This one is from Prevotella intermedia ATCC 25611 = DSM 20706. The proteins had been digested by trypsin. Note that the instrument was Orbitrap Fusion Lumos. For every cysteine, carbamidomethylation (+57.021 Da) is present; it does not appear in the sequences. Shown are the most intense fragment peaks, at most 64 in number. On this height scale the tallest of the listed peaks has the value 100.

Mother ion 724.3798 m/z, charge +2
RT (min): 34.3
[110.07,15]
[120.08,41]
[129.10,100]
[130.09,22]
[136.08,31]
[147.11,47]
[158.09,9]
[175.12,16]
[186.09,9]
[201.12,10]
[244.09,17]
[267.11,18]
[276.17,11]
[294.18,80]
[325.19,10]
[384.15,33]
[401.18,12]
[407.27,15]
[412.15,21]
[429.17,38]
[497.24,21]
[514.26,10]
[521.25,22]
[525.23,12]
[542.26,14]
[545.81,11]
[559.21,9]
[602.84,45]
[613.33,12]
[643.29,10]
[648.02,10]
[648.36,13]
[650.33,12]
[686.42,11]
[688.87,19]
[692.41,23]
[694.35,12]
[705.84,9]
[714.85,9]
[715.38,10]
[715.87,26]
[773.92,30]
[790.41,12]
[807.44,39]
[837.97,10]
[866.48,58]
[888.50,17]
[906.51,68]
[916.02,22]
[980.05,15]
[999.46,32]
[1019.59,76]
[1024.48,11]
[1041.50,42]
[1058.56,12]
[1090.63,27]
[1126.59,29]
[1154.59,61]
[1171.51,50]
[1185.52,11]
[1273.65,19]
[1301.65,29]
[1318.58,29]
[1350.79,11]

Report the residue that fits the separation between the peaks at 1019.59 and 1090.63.
A difference of 71.04 is observed; it matches alanine (A), residue mass 71.04.

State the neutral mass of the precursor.
By the relation M = (m/z − 1.00728) × 2, M is 1446.745 Da.

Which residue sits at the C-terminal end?
Lysine [K].

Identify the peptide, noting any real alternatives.
AGDNALVDREIFK 0.99

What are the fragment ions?
immonium F: 120.08
y1-18: 129.10
y1-17: 130.09
y1: 147.11
int. NA-28: 158.09
int. NA: 186.09
b3: 244.09
y2: 294.18
a5: 401.18
y3: 407.27
b5-17: 412.15
b5: 429.17
a6: 514.26
b10(2+): 521.25
b6-17: 525.23
b6: 542.26
y9(2+): 545.81
y10(2+): 602.84
y12(2+): 688.87
y5: 692.41
precursor-18(2+): 715.38
precursor-17(2+): 715.87
y6-17: 790.41
y6: 807.44
y7-18: 888.50
y7: 906.51
y8: 1019.59
b10-17: 1024.48
b10: 1041.50
y9: 1090.63
a11: 1126.59
b11: 1154.59
a12: 1273.65
b12: 1301.65
Likely co-fragmented peptide: KFGDSFDEAQFR, charge 2, m/z 723.83; its peaks: y1 175.12, b2 276.17, y5 650.33, y8 999.46, y10 1171.51, y11 1318.58